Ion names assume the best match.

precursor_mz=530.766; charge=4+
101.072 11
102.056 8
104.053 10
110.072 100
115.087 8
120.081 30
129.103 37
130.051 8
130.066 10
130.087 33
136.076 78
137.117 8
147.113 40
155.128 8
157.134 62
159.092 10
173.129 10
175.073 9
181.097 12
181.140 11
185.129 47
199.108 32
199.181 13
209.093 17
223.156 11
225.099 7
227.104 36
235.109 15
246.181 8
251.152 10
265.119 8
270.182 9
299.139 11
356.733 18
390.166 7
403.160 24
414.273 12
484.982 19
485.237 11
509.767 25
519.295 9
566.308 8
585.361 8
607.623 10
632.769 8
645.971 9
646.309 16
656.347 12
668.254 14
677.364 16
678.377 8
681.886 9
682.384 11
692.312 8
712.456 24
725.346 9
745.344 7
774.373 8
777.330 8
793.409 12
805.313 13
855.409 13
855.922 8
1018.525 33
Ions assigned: 101.072 imm Q | 102.056 imm E | 110.072 imm H | 129.103 y1-H2O | 130.087 y1-NH3 | 136.076 imm Y | 147.113 y1 | 157.134 a2 | 159.092 imm W | 185.129 b2 | 199.108 internal-PE-CO | 209.093 internal-PE-H2O | 223.156 internal-HL-CO | 225.099 internal-HS | 227.104 internal-PE | 246.181 y2 | 251.152 internal-HL | 390.166 internal-PEY | 509.767 y8++ | 519.295 y4 | 566.308 y9++ | 645.971 y15+++ | 646.309 y15+++ iso1 | 656.347 y5 | 668.254 internal-PEYYD | 793.409 y6 | 805.313 internal-PEYYDH | 855.409 y13++ | 1018.525 y8
Candidate: IAPEYYDHLPQHHSWVK
ID confidence: 0.99
Next best: none
Modifications: none; Molecular formula: C100H138N26O26; Share of listed intensity explained: 64%; Protein: Sphingolipid delta(4)-desaturase/C4-monooxygenase DES2 (DEGS2, Q6QHC5)

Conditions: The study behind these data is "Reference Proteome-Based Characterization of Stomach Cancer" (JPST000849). Organism(s): Homo sapiens. Recorded for this sample: strain: SNU-16; material: cells; health: stomach cancer; fraction: fraction 6. Digestion protease: trypsin. Instrument = Q Exactive; fragmentation = HCD.